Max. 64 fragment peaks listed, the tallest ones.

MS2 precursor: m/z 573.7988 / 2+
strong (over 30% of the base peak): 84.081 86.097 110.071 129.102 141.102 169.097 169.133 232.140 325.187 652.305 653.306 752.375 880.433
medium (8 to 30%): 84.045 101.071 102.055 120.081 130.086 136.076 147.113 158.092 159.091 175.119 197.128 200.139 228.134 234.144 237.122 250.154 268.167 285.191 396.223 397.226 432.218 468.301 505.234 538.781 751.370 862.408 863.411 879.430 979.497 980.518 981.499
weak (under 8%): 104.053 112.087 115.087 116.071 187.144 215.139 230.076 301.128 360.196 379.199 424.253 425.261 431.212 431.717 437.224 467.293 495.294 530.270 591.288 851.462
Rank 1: APVQVFGTDGR
Probability correct: 0.99
Other candidates: nothing close
PTMs: none | Molecular formula: C50H79N15O16 | Theoretical neutral mass: 1145.5829 Da | Mass error: +0.1 ppm | Share of listed intensity explained: 42% | Bonds covered: 7 of 10 | Neutral mass: 1145.583 Da
Annotated peaks: b2 = 169.10, y2 = 232.14, a2 = 141.10, y6 = 652.31, internal PVQ = 325.19, imm(F) = 120.08, imm(Q-NH3) = 84.05, y5 = 505.23, imm(Q) = 101.07, y7 = 751.37, b3 = 268.17, y1 = 175.12, b4 = 396.22, y8 = 879.43, b3-H2O = 250.15, y8-NH3 = 862.41, y1-NH3 = 158.09, b5 = 495.29, internal PVQV = 424.25, imm(R-NH3) = 112.09, y8-H2O(2+)+i = 431.72, y8-H2O(2+) = 431.21, b4-NH3 = 379.20

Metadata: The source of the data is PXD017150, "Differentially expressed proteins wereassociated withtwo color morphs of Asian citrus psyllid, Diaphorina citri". Species of origin: Diaphorina citri. Digested with trypsin. Recorded on Q Exactive.